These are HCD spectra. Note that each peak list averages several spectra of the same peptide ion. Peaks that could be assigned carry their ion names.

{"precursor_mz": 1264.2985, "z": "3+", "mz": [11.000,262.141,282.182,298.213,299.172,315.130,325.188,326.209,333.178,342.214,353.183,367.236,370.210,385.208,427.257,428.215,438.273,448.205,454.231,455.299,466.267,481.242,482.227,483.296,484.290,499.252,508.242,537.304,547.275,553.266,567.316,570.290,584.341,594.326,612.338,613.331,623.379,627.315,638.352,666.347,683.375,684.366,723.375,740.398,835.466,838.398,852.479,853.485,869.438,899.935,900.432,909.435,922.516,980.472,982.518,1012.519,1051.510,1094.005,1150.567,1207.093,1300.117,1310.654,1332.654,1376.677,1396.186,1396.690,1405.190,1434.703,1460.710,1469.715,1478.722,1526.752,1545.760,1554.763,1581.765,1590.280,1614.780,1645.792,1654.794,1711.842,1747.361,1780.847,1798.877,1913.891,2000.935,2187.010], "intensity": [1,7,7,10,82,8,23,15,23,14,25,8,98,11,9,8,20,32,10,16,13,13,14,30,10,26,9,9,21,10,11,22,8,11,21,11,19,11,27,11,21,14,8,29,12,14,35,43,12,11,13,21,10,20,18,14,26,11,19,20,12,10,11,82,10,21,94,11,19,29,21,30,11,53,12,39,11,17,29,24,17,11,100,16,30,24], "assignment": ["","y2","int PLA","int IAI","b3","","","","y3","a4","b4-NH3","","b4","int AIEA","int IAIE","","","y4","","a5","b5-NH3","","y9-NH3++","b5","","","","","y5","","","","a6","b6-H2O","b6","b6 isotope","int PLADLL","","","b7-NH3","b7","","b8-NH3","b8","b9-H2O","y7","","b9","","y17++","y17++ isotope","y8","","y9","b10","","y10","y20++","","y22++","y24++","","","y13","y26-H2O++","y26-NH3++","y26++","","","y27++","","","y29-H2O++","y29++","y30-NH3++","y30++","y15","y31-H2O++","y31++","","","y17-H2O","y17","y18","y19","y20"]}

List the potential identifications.
GQIAIEAGLEPLADLLWSDPSHTPEVAAAQYVDADK, probability 0.99

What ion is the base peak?
m/z 1798.877, ion y17, the last 17 residues (PSHTPEVAAAQYVDADK), charge 1+.

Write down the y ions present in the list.
y2, y3, y4, y5, y7, y8, y9, y10, y13, y15, y17, y18, y19, y20, y22, y24, y26, y27, y29, y30 and y31.